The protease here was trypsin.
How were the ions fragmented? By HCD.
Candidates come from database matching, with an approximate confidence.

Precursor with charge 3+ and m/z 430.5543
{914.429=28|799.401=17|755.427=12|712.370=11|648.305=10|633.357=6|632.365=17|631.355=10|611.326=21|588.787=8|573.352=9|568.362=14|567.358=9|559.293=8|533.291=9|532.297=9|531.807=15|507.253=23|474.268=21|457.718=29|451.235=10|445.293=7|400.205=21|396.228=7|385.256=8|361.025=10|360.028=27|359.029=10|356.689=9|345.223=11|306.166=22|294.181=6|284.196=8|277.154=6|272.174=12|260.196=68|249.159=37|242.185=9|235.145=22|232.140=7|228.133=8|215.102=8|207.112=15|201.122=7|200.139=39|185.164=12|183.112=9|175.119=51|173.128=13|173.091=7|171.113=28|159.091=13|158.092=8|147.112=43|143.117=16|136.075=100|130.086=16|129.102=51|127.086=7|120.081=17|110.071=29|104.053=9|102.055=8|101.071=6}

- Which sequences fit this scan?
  {"LYVDSTHELGR": 0.99}

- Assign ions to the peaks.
  102.055 = Imm-E, 110.071 = Imm-H, 136.075 = Imm-Y, 143.117 = LG-CO internal, 158.092 = y1-NH3, 171.113 = LG internal, 175.119 = y1, 215.102 = VD internal, 232.140 = y2, 249.159 = a2, 277.154 = b2, 306.166 = y5++, 345.223 = y3, 356.689 = y6++, 400.205 = y7++, 457.718 = y8++, 474.268 = y4, 507.253 = y9++, 588.787 = y10++, 611.326 = y5, 712.370 = y6, 799.401 = y7, 914.429 = y8